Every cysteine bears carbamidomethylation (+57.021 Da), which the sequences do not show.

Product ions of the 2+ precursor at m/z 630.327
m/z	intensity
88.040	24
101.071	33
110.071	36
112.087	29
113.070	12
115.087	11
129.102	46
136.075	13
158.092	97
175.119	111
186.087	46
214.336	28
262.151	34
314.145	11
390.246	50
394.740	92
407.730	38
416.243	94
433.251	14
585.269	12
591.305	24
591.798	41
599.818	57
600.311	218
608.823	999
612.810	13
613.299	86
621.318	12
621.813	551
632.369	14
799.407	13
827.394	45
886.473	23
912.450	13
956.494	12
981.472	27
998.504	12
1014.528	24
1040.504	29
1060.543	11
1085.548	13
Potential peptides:
1) NAQDRLEK[Carbamyl]SR [probable, 85%]
2) [Carbamyl]-NAQDRLEKSR [outside chance, 5%]
Modified residues: carbamylation on K8
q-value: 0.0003
Species: Dreissena polymorpha
Measured neutral mass: 1258.639 Da
Stretches of unproven order: N1-A2, L6-E7
Peaks accounted for (first sequence):
immonium D	88.040
immonium Q	101.071
immonium R-NH3	112.087
a(2)	158.092
y(1)	175.119
b(2)	186.087
y(2)	262.151
b(3)	314.145
y(6)-NH3++	407.730
y(6)++	416.243
y(3)	433.251
b(5)	585.269
p-H2O++	621.318
p-NH3++	621.813
a(7)	799.407
b(7)	827.394
b(8)-NH3	981.472
b(8)	998.504

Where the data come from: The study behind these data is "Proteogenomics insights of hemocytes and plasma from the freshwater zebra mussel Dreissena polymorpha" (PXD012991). Taxonomy: Dreissena polymorpha. The proteins had been digested by trypsin. The peptides were measured on Q Exactive.